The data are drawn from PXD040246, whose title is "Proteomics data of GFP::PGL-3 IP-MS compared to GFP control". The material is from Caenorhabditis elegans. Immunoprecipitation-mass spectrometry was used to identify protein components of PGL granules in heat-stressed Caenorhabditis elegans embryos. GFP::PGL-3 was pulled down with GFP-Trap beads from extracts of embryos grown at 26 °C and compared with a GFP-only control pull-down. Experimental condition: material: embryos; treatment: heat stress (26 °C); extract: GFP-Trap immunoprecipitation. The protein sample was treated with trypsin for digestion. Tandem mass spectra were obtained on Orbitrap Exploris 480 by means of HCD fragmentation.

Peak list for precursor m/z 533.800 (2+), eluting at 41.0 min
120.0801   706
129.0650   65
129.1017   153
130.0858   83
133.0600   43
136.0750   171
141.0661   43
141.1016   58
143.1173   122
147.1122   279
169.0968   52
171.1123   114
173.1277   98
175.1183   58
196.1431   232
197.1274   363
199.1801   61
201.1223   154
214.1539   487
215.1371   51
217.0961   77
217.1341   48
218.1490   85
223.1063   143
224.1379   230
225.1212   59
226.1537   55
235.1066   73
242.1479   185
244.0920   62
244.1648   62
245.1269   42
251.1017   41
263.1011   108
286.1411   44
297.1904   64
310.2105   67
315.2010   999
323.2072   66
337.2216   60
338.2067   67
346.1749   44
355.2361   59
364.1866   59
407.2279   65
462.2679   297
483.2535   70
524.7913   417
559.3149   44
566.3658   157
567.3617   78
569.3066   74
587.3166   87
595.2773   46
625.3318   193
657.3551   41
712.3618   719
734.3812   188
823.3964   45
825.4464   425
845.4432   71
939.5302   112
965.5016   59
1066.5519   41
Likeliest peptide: QLISYFPAK
P(correct): 0.99
Close rivals: -
Formula: C52H79N11O13 | Calculated monoisotopic mass: 1065.5859 Da | Backbone bonds with an ion: 7 of 8 | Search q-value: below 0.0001 | Source protein: Nuclear Pore complex Protein (npp-3, Q21436) | Protein's organism: Caenorhabditis elegans | Residues whose order the peaks leave open: Q1-L2
Peak annotations: imm. F at 120.08; y_1-18 at 129.10; y_1-17 at 130.09; imm. Y at 136.08; internal PA-28 at 141.10; y_1 at 147.11; internal PA at 169.10; y_2-17 at 201.12; a_2 at 214.15; internal FP-28 at 217.13; y_2 at 218.15; internal SY-28 at 223.11; b_2-18 at 224.14; b_2-17 at 225.12; b_2 at 242.15; internal FP at 245.13; internal SY at 251.10; y_3-18 at 297.19; y_3 at 315.20; b_3-18 at 337.22; b_3-17 at 338.21; internal ISY-18 at 346.17; b_3 at 355.24; internal ISY at 364.19; y_4 at 462.27; parent-18^2 at 524.79; b_5-18 at 587.32; y_5 at 625.33; y_6 at 712.36; b_6-18 at 734.38; y_7 at 825.45